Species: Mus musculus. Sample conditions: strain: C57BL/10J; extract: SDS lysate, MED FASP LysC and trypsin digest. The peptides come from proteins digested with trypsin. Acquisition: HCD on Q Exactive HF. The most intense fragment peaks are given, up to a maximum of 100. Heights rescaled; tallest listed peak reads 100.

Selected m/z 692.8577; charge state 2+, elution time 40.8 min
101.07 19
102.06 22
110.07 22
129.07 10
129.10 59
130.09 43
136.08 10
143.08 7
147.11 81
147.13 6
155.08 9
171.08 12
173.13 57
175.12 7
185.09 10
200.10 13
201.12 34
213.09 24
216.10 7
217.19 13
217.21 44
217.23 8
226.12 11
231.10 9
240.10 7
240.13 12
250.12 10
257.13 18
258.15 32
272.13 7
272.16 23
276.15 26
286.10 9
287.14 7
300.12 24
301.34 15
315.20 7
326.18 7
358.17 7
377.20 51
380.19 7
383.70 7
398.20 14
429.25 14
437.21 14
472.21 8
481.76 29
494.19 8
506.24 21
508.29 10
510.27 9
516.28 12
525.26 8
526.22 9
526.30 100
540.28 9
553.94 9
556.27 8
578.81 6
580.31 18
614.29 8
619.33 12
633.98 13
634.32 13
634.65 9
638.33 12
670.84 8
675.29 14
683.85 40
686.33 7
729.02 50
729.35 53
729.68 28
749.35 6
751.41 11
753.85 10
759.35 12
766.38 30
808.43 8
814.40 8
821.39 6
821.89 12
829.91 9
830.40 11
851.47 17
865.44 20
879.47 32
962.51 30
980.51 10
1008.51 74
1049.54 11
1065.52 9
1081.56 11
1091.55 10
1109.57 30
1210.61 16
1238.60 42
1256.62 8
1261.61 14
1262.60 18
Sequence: [-17.0265]-QLERQQLETEK
Probability correct: 99%
Modifications: cyclisation to pyroglutamate on the N-terminus | Molecular formula: C58H97N17O22 | Calculated monoisotopic mass: 1383.6994 Da | Matched intensity: 39% | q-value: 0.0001 | Protein match: Ezrin (Ezr, P26040) | Taxon: Mus musculus | Neutral mass: 1383.701 Da
Annotation:
m/z 101.07: Imm-Q
m/z 102.06: Imm-E
m/z 129.10: y1-H2O
m/z 130.09: y1-NH3
m/z 147.11: y1
m/z 258.15: y2-H2O
m/z 276.15: y2
m/z 377.20: y3
m/z 383.70: b6^2+
m/z 506.24: y4
m/z 510.27: b4
m/z 516.28: y8^2+
m/z 619.33: y5
m/z 638.33: b5
m/z 683.85: precursor-H2O^2+
m/z 749.35: b6-NH3
m/z 766.38: b6
m/z 851.47: a7
m/z 879.47: b7
m/z 980.51: a8
m/z 1008.51: b8
m/z 1081.56: a9
m/z 1091.55: b9-H2O
m/z 1109.57: b9
m/z 1210.61: a10
m/z 1238.60: b10
Likely co-fragmented peptide: SLAASGAQQPDSPGGPQPPGQK, 3+, precursor 692.34. Ions: b2 201.12, b3 272.16, y4 429.25, y5 526.30, y7 751.41, y8 808.43, b9 814.40, y10 962.51, y11 1049.54, y13 1261.61